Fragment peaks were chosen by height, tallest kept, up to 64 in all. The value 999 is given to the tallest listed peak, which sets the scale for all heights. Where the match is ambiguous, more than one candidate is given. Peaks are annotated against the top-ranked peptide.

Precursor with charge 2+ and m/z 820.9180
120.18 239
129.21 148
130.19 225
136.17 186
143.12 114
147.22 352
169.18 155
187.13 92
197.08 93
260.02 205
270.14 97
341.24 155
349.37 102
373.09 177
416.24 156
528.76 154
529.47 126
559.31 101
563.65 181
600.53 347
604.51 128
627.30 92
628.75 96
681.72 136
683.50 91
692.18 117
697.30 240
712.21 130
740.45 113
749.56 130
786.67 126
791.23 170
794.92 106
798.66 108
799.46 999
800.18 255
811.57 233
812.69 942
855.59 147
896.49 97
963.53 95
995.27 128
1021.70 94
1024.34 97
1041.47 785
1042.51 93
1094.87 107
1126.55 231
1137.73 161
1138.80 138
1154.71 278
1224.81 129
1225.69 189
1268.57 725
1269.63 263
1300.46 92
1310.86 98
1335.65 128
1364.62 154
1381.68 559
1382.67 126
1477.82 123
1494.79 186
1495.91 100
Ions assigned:
129.21,y1-18
130.19,y1-17
136.17,imm. Y
143.12,b1
147.22,y1
260.02,y2
373.09,y3
529.47,y9^2
600.53,y5
740.45,b5
786.67,y7
855.59,b6
1024.34,b8-17
1041.47,b8
1042.51,b8+i
1154.71,b9 or y10-18
1268.57,b10
1269.63,b10+i
1335.65,y11
1364.62,b11-17
1381.68,b11
1382.67,b11+i
1477.82,b12-17
1494.79,b12
1495.91,b12+i
Sequences that fit:
  [+43.0058]-VYYDRDADLNLIK | fairly high, 85%
Chemical formula: C73H113N19O24; Share of listed intensity explained: 45%; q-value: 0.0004; Source protein: Ketol-acid reductoisomerase (NADP(+)) (ilvC, A9VZF3)

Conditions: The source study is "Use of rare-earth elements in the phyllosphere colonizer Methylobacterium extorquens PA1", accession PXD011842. Sample from Methylorubrum extorquens PA1. The sample: strain: PA1; material: bacterial cells. Proteins were cut into peptides with trypsin. Instrument: Orbitrap Fusion (fragmentation by HCD). Fragment masses are of low resolution, good to about 0.5 m/z.